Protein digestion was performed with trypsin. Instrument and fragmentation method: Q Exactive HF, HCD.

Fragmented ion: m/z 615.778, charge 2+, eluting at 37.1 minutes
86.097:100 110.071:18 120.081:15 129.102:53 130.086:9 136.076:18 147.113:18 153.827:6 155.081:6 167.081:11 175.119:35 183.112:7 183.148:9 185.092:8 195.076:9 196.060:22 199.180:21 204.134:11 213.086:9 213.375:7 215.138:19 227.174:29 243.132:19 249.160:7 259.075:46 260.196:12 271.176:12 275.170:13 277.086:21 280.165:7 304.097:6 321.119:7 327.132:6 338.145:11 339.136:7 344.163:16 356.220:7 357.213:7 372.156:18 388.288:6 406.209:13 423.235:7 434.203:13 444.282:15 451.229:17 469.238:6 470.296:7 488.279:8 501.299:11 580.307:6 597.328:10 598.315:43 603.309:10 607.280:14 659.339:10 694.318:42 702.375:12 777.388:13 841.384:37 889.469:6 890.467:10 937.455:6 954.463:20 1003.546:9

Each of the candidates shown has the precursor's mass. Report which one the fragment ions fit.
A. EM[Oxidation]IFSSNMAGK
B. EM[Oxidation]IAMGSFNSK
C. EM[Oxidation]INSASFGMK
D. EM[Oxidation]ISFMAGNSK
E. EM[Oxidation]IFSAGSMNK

The peptide is EM[Oxidation]IFSSNMAGK (A).

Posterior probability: 99%
Identified fragments: y1 +K = 147.113; y2 +G = 204.134; y3 +A = 275.170; y4 +M = 406.209; y6 +SN = 607.280; y7 +S = 694.318; y8 +F = 841.384; y9 +I = 954.463; b2 +EM[Oxidation] = 277.086; y1-H2O = 129.102; y1-NH3 = 130.086; y9-NH3 = 937.455; b2-CH4SO = 213.086; b2-H2O = 259.075; b3-H2O = 372.156; immonium L/I = 86.097; immonium F = 120.081